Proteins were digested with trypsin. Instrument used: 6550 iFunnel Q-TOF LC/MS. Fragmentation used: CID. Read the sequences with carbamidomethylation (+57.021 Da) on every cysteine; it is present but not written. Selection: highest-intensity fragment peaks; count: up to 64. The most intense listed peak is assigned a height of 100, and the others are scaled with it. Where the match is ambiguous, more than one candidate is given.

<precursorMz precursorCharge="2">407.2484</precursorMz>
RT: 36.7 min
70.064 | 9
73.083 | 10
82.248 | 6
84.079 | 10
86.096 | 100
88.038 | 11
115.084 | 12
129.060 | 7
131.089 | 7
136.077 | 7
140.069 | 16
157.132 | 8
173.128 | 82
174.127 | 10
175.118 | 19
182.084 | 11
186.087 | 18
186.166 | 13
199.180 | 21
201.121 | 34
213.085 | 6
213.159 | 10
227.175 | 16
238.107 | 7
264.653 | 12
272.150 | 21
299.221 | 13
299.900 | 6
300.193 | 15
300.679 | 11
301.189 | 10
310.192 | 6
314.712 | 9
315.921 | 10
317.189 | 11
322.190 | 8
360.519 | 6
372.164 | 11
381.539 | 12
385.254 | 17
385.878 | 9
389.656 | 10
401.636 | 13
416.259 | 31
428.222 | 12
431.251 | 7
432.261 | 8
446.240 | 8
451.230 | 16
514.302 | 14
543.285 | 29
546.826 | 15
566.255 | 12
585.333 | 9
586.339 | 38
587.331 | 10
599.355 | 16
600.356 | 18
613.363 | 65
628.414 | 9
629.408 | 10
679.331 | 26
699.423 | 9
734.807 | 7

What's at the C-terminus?
R (arginine).

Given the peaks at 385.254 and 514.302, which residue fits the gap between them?
The separation is 129.048, consistent with glutamate (E) at residue mass 129.043.

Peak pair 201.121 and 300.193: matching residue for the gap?
It works out to 99.072, which fits valine (V) (residue mass 99.068).

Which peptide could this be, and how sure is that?
SIVEPIR - strong, 90%

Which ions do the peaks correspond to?
70.064 → immonium P
86.096 → immonium L/I
173.128 → a2
175.118 → y1
201.121 → b2
300.193 → b3
385.254 → y3
514.302 → y4
613.363 → y5

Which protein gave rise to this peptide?
NADH:ubiquinone reductase (non-electrogenic) (L484_002774, W9QEJ3, Morus notabilis), residues 192 to 198 (not unique: other genes encoding it, 1).